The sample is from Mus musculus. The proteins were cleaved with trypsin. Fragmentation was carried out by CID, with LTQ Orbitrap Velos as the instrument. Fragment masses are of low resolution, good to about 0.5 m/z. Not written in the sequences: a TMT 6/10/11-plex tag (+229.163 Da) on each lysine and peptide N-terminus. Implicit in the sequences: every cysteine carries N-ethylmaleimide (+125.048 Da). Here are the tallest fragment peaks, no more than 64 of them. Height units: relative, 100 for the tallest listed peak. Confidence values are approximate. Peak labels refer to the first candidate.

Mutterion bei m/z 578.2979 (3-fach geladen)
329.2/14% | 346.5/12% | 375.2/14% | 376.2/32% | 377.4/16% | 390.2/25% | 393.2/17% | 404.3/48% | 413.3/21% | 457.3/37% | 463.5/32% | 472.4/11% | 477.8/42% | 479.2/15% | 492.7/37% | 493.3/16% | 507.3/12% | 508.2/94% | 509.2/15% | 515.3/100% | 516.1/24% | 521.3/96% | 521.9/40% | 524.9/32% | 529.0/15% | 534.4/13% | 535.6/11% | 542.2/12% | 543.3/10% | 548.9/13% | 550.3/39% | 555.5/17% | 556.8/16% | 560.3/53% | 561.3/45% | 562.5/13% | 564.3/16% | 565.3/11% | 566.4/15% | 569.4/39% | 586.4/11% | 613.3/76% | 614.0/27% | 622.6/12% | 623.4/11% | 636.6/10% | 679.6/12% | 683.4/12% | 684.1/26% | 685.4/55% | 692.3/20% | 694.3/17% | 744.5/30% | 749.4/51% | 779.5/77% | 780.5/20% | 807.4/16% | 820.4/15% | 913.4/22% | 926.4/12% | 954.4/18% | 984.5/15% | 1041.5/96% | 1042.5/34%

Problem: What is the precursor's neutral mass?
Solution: Taking the proton mass 1.00728 off the m/z and then multiplying by 3 gives 1731.872 Da.

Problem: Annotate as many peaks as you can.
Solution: y3 at 393.2, y4 at 508.2, y6 at 692.3, y6++ at 346.5, y7 at 749.4, y8 at 820.4, y9++ at 524.9, b3 at 586.4, b4 at 685.4, b5 at 913.4, b6 at 984.5, b6++ at 492.7, b7 at 1041.5, b7++ at 521.3, b9++ at 613.3, b11++ at 744.5, y7++ or y3-H2O at 375.2, y4 isotope at 509.2, b7 isotope at 1042.5

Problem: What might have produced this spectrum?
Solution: WGLVCAGLADM[+15.9949]AR
P(correct): 99%
Other candidates: none

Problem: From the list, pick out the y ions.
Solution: y3, y4, y6, y7, y8 and y9.

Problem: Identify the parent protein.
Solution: Mitochondrial pyruvate carrier 2 (Mpc2, Q9D023), residues 50 to 62.

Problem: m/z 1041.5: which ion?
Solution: At m/z 1041.5: b7, corresponding to the first 7 residues (WGLVCAG), charge 1+.